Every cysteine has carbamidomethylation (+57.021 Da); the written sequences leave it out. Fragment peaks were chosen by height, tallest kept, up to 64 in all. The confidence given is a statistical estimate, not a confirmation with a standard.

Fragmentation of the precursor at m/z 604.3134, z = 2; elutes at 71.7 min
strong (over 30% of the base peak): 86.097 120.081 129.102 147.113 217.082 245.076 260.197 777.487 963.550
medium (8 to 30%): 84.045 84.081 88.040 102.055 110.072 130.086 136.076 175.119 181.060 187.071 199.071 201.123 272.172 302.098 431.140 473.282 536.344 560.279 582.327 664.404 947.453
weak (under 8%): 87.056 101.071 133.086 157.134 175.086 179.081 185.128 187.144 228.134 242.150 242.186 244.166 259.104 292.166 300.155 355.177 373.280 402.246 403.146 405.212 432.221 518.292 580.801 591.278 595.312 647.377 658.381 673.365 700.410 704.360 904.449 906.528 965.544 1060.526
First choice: DEGEIQYLIK
Confidence: 0.99
Close rivals: nothing close
Elemental formula: C54H86N12O19 | Calculated monoisotopic mass: 1206.6132 Da | Mass error: -0.8 ppm | Matched intensity: 68% | Backbone bonds with an ion: 8 of 9 | From protein: Chromodomain-helicase-DNA-binding protein 2 (CHD2, O14647) | Residues: 301-310 | Taxon: Homo sapiens | Observed mass: 1206.612 Da | Order not fixed by the main ion series: D1-E2
Peak annotations: 84.045 (E-H2O immonium) | 84.081 (K-NH3 immonium) | 86.097 (L/I immonium) | 88.040 (a1) | 101.071 (Q immonium) | 102.055 (E immonium) | 129.102 (y1-H2O) | 130.086 (y1-NH3) | 136.076 (Y immonium) | 147.113 (y1) | 187.071 (internal EG) | 217.082 (a2) | 242.150 (internal IQ) | 242.186 (y2-H2O) | 245.076 (b2) | 260.197 (y2) | 300.155 (internal GEI) | 302.098 (b3) | 373.280 (y3) | 403.146 (a4) | 405.212 (internal IQY) | 431.140 (b4) | 536.344 (y4) | 595.312 (parent-H2O²⁺) | 647.377 (y5-NH3) | 664.404 (y5) | 777.487 (y6) | 906.528 (y7) | 963.550 (y8)

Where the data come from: Organism(s): Homo sapiens. Recorded for this sample: strain: U2OS; treatment: hydroxyurea; time: 24 h; extract: His10-SUMO-2 conjugate purification (denaturing). Protein digestion was performed with trypsin. Fragment ions were generated by HCD.